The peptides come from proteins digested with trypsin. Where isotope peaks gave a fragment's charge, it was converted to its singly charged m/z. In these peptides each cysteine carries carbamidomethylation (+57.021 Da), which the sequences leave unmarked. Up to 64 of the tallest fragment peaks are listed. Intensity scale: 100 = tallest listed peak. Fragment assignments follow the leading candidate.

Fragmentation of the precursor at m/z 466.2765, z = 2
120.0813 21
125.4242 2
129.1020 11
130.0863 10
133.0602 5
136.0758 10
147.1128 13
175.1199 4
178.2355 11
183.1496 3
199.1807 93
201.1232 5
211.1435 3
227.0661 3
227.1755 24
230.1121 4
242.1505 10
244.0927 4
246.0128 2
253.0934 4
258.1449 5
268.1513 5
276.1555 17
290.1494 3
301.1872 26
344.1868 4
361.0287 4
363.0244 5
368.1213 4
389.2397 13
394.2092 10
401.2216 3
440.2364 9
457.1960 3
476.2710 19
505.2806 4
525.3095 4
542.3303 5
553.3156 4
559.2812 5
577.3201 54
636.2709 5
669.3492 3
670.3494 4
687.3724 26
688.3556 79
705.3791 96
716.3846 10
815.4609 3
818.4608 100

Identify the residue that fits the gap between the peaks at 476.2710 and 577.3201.
Observed 101.0491, residue mass 101.0477, matched to threonine (T).

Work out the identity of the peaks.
{"147.1128": "y1", "276.1555": "y2", "389.2397": "y3", "476.2710": "y4", "577.3201": "y5", "705.3791": "y6", "818.4608": "y7", "227.1755": "b2", "129.1020": "y1-H2O", "130.0863": "y1-NH3", "258.1449": "y2-H2O", "687.3724": "y6-H2O", "688.3556": "y6-NH3", "344.1868": "y6-H2O 2+", "401.2216": "y7-NH3 2+", "199.1807": "a2", "201.1232": "int. SL", "230.1121": "int. QT", "242.1505": "int. LQ"}

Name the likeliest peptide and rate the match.
1. ILQTSLEK [firm]

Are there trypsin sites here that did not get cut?
Zero missed sites.